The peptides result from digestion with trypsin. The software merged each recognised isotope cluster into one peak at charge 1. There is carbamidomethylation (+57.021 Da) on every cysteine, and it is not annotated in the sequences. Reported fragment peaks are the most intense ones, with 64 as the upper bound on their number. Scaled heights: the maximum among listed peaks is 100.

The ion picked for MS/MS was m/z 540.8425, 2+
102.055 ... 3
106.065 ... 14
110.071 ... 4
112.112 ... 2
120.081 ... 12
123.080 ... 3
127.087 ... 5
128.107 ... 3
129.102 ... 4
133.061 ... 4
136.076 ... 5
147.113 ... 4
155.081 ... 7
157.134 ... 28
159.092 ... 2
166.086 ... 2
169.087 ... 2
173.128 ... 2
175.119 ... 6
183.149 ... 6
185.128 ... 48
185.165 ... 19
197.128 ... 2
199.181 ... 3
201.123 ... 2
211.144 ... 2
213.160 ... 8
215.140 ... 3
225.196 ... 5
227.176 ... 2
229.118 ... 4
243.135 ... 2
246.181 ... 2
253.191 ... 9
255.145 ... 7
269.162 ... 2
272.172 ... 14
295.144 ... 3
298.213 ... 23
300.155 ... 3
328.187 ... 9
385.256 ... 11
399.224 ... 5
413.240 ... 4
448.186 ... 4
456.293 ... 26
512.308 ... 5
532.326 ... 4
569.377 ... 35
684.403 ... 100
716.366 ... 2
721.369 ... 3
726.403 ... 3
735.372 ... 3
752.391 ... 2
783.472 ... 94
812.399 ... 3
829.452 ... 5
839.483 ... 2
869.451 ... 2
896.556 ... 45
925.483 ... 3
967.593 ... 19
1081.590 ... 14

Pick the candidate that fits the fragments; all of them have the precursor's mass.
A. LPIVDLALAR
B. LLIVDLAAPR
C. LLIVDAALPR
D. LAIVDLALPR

D - LAIVDLALPR.

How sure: 99%
Marked peaks:
- 157.134: a2
- 175.119: y1
- 183.149: int(LP-28)
- 185.128: b2
- 185.165: int(IV-28)
- 201.123: int(DL-28)
- 211.144: int(LP)
- 213.160: int(IV)
- 229.118: int(DL)
- 255.145: y2-17
- 272.172: y2
- 298.213: b3
- 300.155: int(DLA)
- 328.187: int(IVD)
- 385.256: y3
- 399.224: int(AIVD)
- 413.240: int(DLAL)
- 456.293: y4
- 512.308: b5
- 532.326: parent-17^2
- 569.377: y5
- 684.403: y6
- 783.472: y7
- 896.556: y8
- 967.593: y9